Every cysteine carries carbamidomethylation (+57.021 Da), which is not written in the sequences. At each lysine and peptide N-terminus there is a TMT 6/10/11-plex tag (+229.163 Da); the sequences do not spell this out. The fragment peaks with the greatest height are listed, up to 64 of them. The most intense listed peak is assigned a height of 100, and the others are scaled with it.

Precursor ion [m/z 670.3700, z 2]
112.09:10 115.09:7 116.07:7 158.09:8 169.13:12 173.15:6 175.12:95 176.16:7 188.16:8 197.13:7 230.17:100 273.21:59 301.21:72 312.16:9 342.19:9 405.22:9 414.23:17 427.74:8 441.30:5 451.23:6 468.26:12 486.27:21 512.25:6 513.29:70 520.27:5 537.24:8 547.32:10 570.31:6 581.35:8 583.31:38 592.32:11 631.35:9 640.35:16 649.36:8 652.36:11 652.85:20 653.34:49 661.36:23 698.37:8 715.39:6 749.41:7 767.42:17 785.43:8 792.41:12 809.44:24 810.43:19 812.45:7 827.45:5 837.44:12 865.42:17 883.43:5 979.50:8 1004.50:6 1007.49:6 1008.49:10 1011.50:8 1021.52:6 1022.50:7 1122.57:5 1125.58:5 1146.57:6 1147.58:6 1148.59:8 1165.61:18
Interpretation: APN(deam)GQRPVDR
Assignment confidence: 99%
Mods: deamidation on N3; Precursor error: +3.5 ppm; Explained intensity: 67%; Cleavages seen: 6 of 9; Source protein: Lysophosphatidic acid phosphatase type 6 (Acp6, Q8BP40); Neutral mass: 1338.725 Da
What each peak is:
intact tag: 230.17
y1: 175.12
b1: 301.21
b3: 513.29
a1: 273.21
b9++: 583.31
y7-H2O: 809.44
precursor-H2O++: 661.36
y4: 486.27
y7-NH3: 810.43
b9: 1165.61
y7++: 414.23
y4-H2O: 468.26
PV-CO internal: 169.13
b6-NH3: 837.44
Imm-R-NH3: 112.09
PVD internal: 312.16
GQR internal: 342.19
y7-H2O++: 405.22
b6++: 427.74
b5: 698.37
y1-NH3: 158.09
b9-NH3: 1148.59
y9-NH3: 1022.50
PV internal: 197.13
b4: 570.31
y9-H2O: 1021.52
y7: 827.45
y9++: 520.27

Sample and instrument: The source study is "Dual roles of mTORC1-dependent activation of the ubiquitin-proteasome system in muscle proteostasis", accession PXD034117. The sample derives from Mus musculus. Experimental condition: material: skeletal muscle. Digestion was done with trypsin. Mass spectrometer: Q Exactive HF.